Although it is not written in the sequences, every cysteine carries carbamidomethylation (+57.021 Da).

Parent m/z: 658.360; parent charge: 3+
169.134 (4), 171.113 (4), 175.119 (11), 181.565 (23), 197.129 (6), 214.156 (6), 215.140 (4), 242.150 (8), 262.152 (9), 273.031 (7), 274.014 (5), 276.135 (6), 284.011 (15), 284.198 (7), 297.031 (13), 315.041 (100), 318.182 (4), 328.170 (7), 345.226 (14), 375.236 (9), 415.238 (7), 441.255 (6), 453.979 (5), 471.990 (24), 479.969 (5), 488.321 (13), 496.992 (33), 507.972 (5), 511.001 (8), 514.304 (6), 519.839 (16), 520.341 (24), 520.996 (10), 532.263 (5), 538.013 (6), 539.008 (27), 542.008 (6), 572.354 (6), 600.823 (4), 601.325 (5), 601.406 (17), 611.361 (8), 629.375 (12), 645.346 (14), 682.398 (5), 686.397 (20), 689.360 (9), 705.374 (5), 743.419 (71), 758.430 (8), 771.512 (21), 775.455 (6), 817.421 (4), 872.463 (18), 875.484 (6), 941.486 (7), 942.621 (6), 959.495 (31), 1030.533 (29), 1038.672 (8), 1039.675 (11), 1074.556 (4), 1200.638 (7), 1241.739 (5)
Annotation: 175.119 -> y1 +R | 262.152 -> y2 +S | 375.236 -> y3 +L | 488.321 -> y4 +L | 601.406 -> y5 +I | 771.512 -> y6 +K(ac) | 1038.672 -> y8 +PK(ac) | 519.839 -> y8^2 | 276.135 -> b2 +FQ
Call: FQENTLSDPK(ac)K(ac)ILLSR
Estimated probability: 0.40
Observed mass: 1972.058 Da

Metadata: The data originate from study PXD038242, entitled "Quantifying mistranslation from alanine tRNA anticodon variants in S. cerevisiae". Species sampled: Saccharomyces cerevisiae. Proteolytic enzyme: trypsin. The instrument in this experiment was Orbitrap Eclipse; ions were fragmented by HCD.